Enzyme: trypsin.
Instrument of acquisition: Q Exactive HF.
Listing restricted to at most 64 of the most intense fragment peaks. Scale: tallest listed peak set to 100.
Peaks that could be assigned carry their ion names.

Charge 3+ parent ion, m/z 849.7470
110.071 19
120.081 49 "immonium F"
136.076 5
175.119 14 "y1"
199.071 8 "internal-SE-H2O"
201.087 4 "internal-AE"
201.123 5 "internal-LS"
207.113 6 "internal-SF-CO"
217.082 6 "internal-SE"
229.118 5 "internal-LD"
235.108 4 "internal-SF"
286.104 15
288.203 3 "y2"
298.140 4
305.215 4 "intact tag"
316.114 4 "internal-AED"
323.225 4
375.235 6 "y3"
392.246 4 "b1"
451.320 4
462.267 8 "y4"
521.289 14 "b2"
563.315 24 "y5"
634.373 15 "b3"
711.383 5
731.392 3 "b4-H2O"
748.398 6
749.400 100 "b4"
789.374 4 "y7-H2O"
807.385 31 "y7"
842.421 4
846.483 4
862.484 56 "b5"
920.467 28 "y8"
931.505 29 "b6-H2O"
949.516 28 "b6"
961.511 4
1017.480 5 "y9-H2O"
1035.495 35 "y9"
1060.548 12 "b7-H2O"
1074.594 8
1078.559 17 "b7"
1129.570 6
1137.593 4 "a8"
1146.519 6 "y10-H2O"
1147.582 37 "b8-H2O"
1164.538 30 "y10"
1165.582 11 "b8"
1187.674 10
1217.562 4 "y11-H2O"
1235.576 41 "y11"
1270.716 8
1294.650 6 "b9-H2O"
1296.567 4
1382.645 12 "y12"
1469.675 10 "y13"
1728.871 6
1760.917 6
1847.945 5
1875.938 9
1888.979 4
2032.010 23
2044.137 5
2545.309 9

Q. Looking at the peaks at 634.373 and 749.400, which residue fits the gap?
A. The gap equals 115.027 and corresponds to aspartate (D), which has a residue mass of 115.027.

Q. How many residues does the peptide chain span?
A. It contains 20 residues.

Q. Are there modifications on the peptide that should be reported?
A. Yes, it is modified: a TMTpro tag on the N-terminus.

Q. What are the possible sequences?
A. [+304.2071]-SELDLSESFAEDLEDTSSIR
Chance of being right: 99%

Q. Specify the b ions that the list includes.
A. b1, b2, b3, b4, b5, b6, b7 and b8.

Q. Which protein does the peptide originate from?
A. Synaptotagmin-like protein 5 (Sytl5, Q812E4), residues 325 to 344.

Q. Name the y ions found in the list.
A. y1, y2, y3, y4, y5, y7, y8, y9, y10, y11, y12 and y13.

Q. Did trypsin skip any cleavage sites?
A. There are none.